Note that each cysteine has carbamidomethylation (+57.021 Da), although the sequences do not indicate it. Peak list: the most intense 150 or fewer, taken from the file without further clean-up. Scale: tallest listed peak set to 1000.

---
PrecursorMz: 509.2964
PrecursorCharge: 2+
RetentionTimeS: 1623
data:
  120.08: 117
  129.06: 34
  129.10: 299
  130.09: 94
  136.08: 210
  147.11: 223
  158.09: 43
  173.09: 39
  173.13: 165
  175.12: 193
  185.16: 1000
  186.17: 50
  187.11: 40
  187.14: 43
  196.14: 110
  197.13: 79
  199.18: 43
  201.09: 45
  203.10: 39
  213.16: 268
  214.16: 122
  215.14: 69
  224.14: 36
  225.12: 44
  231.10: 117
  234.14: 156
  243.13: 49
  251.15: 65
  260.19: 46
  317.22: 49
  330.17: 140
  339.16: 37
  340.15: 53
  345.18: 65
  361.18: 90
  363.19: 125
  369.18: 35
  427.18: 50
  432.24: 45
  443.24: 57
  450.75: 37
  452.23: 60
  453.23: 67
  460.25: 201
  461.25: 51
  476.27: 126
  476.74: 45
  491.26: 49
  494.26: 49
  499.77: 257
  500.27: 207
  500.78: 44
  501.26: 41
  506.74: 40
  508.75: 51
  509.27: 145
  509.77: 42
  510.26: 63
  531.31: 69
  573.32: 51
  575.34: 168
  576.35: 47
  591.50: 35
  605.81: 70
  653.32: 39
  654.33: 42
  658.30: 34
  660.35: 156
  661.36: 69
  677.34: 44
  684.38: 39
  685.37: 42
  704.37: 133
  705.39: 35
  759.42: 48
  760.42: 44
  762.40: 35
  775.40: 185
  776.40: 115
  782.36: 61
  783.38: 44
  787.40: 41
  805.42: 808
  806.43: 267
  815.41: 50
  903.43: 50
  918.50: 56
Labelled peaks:
- y1, 147.11
- y2, 234.14
- y3, 363.19
- y4, 476.27
- y5, 575.34
- y6, 704.37
- y7, 805.42
- y8, 918.50
- b2, 213.16
- y1-H2O, 129.10
- y1-NH3, 130.09
- y3-H2O, 345.18
- y8-H2O²⁺, 450.75
- a2, 185.16
- int(IT-CO), 187.14
- int(IT-H2O), 197.13
- int(TE-CO), 203.10
- int(IT), 215.14
- int(IE-H2O), 225.12
- int(TE), 231.10
- int(IE), 243.13
- int(TEV), 330.17
- a2 13C, 186.17
- y7 13C, 806.43
Rank 1: VITEVIESK (firm)
PTMs: none; Error: +2.8 ppm; Explained intensity: 49%; Protein match: WW domain-containing protein tag-325 (tag-325, P46941); Stretches of unproven order: none

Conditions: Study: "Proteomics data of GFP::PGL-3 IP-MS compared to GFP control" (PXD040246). Species: Caenorhabditis elegans. Recorded for this sample: material: embryos; treatment: heat stress (26 °C); extract: GFP-Trap immunoprecipitation. The peptides come from proteins digested with trypsin. These are HCD spectra acquired on Orbitrap Exploris 480.